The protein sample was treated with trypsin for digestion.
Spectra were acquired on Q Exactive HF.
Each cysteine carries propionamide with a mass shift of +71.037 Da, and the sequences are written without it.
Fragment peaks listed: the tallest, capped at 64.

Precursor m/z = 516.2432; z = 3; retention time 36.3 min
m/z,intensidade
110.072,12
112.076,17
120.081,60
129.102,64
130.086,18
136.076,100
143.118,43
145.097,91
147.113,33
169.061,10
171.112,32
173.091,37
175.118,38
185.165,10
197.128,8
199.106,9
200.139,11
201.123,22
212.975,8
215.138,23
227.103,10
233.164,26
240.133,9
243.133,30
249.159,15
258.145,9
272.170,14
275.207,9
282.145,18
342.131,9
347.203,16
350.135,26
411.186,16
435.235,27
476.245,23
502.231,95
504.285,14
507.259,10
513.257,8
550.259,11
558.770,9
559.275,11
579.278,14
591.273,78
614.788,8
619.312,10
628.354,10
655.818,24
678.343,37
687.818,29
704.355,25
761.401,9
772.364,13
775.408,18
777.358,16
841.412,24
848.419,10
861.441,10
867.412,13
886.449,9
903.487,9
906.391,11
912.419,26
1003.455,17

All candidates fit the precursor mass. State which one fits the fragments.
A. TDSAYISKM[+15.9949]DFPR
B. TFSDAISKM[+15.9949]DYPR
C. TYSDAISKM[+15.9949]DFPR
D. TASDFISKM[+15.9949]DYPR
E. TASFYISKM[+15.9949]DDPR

D: TASDFISKM[+15.9949]DYPR. Matches (b and y ions) = 2 for A, 6 for B, 2 for C, 8 for D and 6 for E.

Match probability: 99%
Annotated peaks: 175.118 (y1) | 272.170 (y2) | 435.235 (y3) | 550.259 (y4) | 912.419 (y7) | 513.257 (y8^2+) | 687.818 (y11^2+) | 173.091 (b2) | 848.419 (y7-64) | 655.818 (y11-64^2+) | 145.097 (a2) | 350.135 (int SDF) | 120.081 (immonium F) | 136.076 (immonium Y)
Probably co-isolated: KGETYVYIDEATR/3 at m/z 515.59, with 347.203 (y3) | 476.245 (y4) | 579.278 (b5) | 591.273 (y5) | 678.343 (b6) | 704.355 (y6) | 867.412 (y7)